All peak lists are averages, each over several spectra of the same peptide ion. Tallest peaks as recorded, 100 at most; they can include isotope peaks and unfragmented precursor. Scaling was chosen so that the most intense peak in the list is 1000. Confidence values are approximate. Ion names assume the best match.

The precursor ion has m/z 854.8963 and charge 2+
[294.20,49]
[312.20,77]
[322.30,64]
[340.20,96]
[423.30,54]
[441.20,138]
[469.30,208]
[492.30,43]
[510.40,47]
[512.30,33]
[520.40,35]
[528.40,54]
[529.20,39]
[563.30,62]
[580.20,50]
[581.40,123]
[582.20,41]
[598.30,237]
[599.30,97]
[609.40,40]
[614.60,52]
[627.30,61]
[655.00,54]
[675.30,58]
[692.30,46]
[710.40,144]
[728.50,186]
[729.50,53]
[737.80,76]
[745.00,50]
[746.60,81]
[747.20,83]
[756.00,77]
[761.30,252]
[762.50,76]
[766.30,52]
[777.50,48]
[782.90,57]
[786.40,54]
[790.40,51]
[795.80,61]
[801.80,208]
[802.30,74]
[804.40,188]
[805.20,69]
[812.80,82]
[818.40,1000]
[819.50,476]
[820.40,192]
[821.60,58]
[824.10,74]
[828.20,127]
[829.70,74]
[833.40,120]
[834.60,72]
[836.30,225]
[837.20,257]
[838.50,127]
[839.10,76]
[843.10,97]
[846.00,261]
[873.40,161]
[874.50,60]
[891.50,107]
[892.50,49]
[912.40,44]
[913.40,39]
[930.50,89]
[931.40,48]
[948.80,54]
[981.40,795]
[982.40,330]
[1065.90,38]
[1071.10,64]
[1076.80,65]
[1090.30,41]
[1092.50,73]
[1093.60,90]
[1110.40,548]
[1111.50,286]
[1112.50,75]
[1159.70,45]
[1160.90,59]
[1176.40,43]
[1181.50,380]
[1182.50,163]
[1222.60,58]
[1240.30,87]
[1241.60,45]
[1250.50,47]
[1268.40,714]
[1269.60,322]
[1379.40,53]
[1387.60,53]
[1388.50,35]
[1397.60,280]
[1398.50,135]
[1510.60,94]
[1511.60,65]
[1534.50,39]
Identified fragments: y2 322.30 | y3 469.30 | y4 598.30 | y5 761.30 | y6 818.40 | y7 981.40 | y8 1110.40 | y9 1181.50 | y10 1268.40 | y11 1397.60 | y12 1510.60 | y13++ 804.40 | b3 312.20 | b4 441.20 | b5 528.40 | b6 599.30 | b8 891.50 | b10 1111.50 | b12 1387.60 | y4-H2O 580.20 | y8-H2O 1092.50 | y10-H2O 1250.50 | b3-H2O 294.20 | b4-H2O 423.30 | b7-H2O 710.40 | b8-H2O 873.40 | b9-H2O 930.50 | b11-H2O 1222.60 | b6-H2O or y4-NH3 581.40 | prec-H2O++ 846.00 | y6 13C 819.50 | b8-H2O 13C 874.50 | b8 13C 892.50 | b9-H2O 13C 931.40 | y7 13C 982.40 | b10 13C 1112.50 | y9 13C 1182.50 | y10 13C 1269.60 | b12 13C 1388.50 | y11 13C 1398.50 | y12 13C 1511.60
Top candidate: TPLESAEYGYEFFR
ID confidence: near certain, 99%
Chemical formula: C80H109N17O25; Backbone bonds with an ion: 12 of 13; Protein match: Lanosterol synthase erg7 (erg7, Q10231); Protein's organism: Schizosaccharomyces pombe; Order not fixed by the main ion series: F13-R14

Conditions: The sample was taken from Schizosaccharomyces pombe. Fragmentation | CID. The fragment scans are low resolution (about ±0.5 m/z).